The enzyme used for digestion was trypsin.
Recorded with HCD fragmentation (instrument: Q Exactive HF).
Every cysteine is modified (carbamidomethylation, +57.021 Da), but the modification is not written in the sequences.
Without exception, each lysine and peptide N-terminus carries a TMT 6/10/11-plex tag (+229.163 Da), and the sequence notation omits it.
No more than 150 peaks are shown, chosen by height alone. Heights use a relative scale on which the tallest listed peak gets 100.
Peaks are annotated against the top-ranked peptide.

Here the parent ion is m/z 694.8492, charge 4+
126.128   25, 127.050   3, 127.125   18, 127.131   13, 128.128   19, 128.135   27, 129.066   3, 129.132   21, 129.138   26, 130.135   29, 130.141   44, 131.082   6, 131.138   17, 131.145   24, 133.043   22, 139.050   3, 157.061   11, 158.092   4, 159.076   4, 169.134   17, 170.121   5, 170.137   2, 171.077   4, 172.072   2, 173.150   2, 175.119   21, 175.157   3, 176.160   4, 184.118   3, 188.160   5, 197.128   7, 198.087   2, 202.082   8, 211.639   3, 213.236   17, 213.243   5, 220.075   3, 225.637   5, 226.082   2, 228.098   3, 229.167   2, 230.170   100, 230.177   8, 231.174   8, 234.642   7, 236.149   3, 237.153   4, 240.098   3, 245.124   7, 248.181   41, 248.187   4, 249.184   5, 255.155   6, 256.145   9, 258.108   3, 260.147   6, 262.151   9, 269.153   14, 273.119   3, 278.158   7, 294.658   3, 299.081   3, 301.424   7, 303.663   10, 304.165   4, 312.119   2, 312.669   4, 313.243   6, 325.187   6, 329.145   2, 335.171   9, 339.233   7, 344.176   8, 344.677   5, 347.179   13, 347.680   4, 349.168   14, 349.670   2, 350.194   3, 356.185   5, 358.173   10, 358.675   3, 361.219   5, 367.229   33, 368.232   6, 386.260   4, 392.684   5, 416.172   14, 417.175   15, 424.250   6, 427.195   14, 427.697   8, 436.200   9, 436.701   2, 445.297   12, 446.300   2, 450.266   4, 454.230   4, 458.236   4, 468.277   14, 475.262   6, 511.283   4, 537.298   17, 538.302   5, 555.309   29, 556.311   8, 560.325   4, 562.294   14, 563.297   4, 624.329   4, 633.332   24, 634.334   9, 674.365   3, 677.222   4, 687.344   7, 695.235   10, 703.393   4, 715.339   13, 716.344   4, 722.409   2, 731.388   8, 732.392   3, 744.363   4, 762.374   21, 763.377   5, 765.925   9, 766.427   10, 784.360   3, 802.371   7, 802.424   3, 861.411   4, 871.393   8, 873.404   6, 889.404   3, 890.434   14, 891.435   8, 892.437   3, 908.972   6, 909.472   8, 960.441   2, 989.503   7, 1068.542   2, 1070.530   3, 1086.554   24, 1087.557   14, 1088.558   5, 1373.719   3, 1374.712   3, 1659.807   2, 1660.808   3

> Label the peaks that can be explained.
126.128 [reporter ion] | 127.125 [reporter ion] | 127.131 [reporter ion] | 128.128 [reporter ion] | 128.135 [reporter ion] | 129.066 [int. AG] | 129.132 [reporter ion] | 129.138 [reporter ion] | 130.135 [reporter ion] | 130.141 [reporter ion] | 131.082 [int. SA-CO] | 131.138 [reporter ion] | 131.145 [reporter ion] | 133.043 [imm(C(cam))] | 158.092 [y1-NH3] | 159.076 [int. SA] | 169.134 [int. PV-CO] | 170.137 [int. PV-CO M+1] | 172.072 [int. GN] | 175.119 [y1] | 184.118 [b1(2+)] | 197.128 [int. PV] | 202.082 [int. SN] | 225.637 [b2-H2O(2+)] | 230.170 [intact tag] | 231.174 [intact tag M+1] | 234.642 [b2(2+)] | 240.098 [int. QE-H2O] | 245.124 [y2-NH3] | 258.108 [int. QE] | 262.151 [y2] | 269.153 [b3-H2O(2+)] | 273.119 [int. ASN] | 278.158 [b3(2+)] | 325.187 [int. PVQ] | 329.145 [int. QEA] | 339.233 [a1] | 349.168 [b4-H2O(2+)] | 349.670 [b4-H2O(2+) M+1] | 358.173 [b4(2+)] | 358.675 [b4(2+) M+1] | 361.219 [y3] | 367.229 [b1] | 368.232 [b1 M+1] | 392.684 [b5-H2O(2+)] | 436.200 [b6-H2O(2+)] | 436.701 [b6-H2O(2+) M+1] | 445.297 [int. SK] | 446.300 [int. SK M+1] | 450.266 [b2-H2O] | 454.230 [int. PVQE] | 458.236 [y4-NH3] | 468.277 [b2] | 475.262 [y4] | 537.298 [b3-H2O] | 538.302 [b3-H2O M+1] | 555.309 [b3] | 556.311 [b3 M+1] | 560.325 [int. DSK] | 562.294 [y5] | 563.297 [y5 M+1] | 633.332 [y6] | 634.334 [y6 M+1] | 674.365 [int. NDSK] | 687.344 [a4] | 715.339 [b4] | 716.344 [b4 M+1] | 722.409 [y11(2+)] | 744.363 [y7-H2O] | 762.374 [y7] | 763.377 [y7 M+1] | 765.925 [y12(2+)] | 766.427 [y12(2+) M+1] | 784.360 [b5-H2O] | 802.371 [b5] | 861.411 [a6] | 871.393 [b6-H2O] | 873.404 [y8-NH3] | 889.404 [b6] | 890.434 [y8] | 891.435 [y8 M+1] | 892.437 [y8 M+2] | 908.972 [y15(2+)] | 909.472 [y15(2+) M+1] | 960.441 [b7] | 989.503 [y9] | 1068.542 [y10-H2O] | 1086.554 [y10] | 1087.557 [y10 M+1] | 1088.558 [y10 M+2]

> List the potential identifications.
HTSCSSAGNDSKPVQEASNVSR, 0.99

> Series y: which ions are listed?
y1, y2, y3, y4, y5, y6, y7, y8, y9, y10, y11, y12 and y15.

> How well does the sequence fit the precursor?
The calculated m/z is 694.8476, so the error is +2.3 ppm.

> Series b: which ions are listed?
b1, b2, b3, b4, b5, b6 and b7.

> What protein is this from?
Stromal interaction molecule 2 (Stim2, P83093), residues 695 to 716.